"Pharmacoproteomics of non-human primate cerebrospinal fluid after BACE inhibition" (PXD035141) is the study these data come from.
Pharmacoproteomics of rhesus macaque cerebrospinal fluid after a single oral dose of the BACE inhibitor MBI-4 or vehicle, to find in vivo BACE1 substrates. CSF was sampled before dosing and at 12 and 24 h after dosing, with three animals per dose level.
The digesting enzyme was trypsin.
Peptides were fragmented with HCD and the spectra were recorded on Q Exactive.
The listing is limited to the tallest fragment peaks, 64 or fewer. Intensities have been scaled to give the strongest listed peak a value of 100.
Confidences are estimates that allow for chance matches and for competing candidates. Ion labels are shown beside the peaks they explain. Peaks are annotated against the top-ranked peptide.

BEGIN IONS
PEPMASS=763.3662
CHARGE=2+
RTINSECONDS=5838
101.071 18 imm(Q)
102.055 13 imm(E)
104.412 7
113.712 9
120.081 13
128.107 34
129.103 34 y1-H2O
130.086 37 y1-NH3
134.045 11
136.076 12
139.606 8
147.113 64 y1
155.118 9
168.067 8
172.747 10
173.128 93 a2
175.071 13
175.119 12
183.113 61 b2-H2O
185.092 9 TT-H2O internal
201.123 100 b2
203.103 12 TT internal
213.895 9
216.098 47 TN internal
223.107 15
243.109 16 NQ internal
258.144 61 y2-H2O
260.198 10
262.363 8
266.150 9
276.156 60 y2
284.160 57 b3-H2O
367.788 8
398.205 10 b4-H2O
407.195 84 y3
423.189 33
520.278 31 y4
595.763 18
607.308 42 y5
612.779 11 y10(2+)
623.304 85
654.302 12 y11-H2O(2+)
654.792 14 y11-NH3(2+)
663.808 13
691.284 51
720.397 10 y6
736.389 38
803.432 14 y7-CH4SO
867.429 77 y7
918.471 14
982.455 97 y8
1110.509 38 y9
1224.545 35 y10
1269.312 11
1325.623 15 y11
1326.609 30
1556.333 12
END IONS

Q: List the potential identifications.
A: VTTNQDM[Oxidation]LSIMEK (very likely, 85%) or VTTNQDMLSIM[Oxidation]EK (long shot, 15%)
Same sequence; the site is what is uncertain.

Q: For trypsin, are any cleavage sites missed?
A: None.

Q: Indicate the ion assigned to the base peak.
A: m/z 201.123 is assigned as b2, that is, the first 2 residues (VT), charge 1+.